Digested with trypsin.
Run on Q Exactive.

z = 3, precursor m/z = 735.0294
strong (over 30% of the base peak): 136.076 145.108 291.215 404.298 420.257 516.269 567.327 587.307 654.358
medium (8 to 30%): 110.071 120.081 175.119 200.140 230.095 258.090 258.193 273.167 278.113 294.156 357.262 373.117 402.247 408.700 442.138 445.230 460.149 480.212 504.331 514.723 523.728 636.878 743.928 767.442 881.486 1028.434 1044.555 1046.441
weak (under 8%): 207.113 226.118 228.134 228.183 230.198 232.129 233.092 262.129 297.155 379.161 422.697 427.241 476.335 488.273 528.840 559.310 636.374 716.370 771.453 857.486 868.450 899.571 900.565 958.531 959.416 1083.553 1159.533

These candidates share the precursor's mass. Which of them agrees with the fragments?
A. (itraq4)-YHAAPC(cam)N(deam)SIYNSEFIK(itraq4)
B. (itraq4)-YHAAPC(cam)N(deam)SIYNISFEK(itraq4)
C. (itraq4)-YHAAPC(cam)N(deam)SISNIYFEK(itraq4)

Pick B, (itraq4)-YHAAPC(cam)N(deam)SIYNISFEK(itraq4). Compare the matched b and y ions: 15 for A, 17 for B and 14 for C.

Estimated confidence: firm, 99%
Annotation:
y1 291.22
y2 420.26
y3 567.33
y4 654.36
y5 767.44
y6 881.49
y7 1044.56
b2 445.23
b3 516.27
b4 587.31
b4++ 294.16
b6++ 422.70
b7 959.42
b7++ 480.21
b8 1046.44
b8++ 523.73
b9 1159.53
y2-H2O 402.25
b8-H2O 1028.43
b8-H2O++ 514.72
a3 488.27
a4 559.31
NI-CO internal 200.14
NI internal 228.13
PC(cam)-CO internal 230.10
PC(cam) internal 258.09
YN internal 278.11
PC(cam)N(deam) internal 373.12
PC(cam)N(deam)S internal 460.15
H immonium 110.07
F immonium 120.08
Y immonium 136.08
tag ion 145.11